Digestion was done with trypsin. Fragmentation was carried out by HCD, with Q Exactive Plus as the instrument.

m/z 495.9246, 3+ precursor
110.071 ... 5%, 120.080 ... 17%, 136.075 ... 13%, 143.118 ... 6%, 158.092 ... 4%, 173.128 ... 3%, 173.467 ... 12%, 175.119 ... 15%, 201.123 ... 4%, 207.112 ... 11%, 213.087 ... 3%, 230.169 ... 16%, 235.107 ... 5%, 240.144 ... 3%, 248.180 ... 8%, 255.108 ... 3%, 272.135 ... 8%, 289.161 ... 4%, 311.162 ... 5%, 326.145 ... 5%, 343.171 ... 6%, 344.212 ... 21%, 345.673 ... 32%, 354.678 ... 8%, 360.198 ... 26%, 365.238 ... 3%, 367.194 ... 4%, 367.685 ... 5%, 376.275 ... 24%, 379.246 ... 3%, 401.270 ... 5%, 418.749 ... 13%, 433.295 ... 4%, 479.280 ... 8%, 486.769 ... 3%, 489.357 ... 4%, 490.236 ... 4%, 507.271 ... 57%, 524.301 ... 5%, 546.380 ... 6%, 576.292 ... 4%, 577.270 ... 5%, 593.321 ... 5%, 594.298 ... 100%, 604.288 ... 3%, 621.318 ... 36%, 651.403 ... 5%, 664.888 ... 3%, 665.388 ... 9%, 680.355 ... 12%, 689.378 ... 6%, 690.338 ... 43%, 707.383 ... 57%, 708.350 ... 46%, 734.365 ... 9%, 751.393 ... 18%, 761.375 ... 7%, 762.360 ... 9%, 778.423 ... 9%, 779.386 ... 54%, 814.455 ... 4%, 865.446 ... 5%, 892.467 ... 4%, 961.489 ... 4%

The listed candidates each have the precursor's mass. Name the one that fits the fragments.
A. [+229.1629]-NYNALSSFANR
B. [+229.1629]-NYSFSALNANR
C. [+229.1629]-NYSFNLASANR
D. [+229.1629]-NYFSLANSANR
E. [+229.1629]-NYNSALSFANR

[+229.1629]-NYNSALSFANR (E). Matched b and y ions: 9 for A, 7 for B, 7 for C, 5 for D and 13 for E.

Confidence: 99%
Peaks accounted for:
* 120.080 = immonium F
* 136.075 = immonium Y
* 158.092 = y1-17
* 173.128 = int. LS-28
* 175.119 = y1
* 201.123 = int. LS
* 207.112 = int. SF-28
* 230.169 = intact tag
* 235.107 = int. SF
* 272.135 = y2-17
* 289.161 = y2
* 343.171 = y3-17
* 344.212 = b1
* 360.198 = y3
* 479.280 = a2
* 490.236 = y4-17
* 507.271 = b2
* 576.292 = y5-18
* 577.270 = y5-17
* 593.321 = a3
* 594.298 = y5
* 604.288 = b3-17
* 621.318 = b3
* 680.355 = a4
* 689.378 = y6-18
* 690.338 = b4-18
* 707.383 = y6
* 708.350 = b4
* 751.393 = a5
* 761.375 = b5-18
* 762.360 = b5-17
* 778.423 = y7
* 779.386 = b5
* 865.446 = y8
* 892.467 = b6
* 961.489 = b7-18